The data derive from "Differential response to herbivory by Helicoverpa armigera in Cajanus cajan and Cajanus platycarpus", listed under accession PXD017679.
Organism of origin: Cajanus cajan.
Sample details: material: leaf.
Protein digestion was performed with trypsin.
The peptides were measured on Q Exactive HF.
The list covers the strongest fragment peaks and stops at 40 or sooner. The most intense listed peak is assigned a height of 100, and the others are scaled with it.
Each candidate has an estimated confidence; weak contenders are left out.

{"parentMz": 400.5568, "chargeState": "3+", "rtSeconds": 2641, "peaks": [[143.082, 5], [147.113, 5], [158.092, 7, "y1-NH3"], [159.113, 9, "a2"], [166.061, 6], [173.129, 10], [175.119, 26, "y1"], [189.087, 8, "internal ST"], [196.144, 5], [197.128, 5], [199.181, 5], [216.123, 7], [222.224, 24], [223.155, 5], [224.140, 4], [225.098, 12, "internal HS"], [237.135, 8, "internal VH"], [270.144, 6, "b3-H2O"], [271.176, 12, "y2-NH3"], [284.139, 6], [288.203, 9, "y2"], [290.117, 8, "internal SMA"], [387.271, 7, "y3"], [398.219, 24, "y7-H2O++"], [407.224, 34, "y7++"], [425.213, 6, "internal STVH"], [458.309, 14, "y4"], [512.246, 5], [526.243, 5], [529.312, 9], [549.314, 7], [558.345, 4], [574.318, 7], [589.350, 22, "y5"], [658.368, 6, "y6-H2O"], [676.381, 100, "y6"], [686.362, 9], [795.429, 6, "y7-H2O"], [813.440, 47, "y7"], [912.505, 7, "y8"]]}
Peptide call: VSTVHSMAVLR (prob. 99%)
PTMs: none
Elemental formula: C51H90N16O15S
Monoisotopic mass: 1198.6492 Da
Error: -0.5 ppm
Bonds covered: 8 of 10
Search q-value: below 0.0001
From protein: glucan endo-1,3-beta-D-glucosidase (KK1_008867, A0A151TRJ5)
Organism: Cajanus cajan
Observed mass: 1198.649 Da
Order not shown by the fragments: V1-T3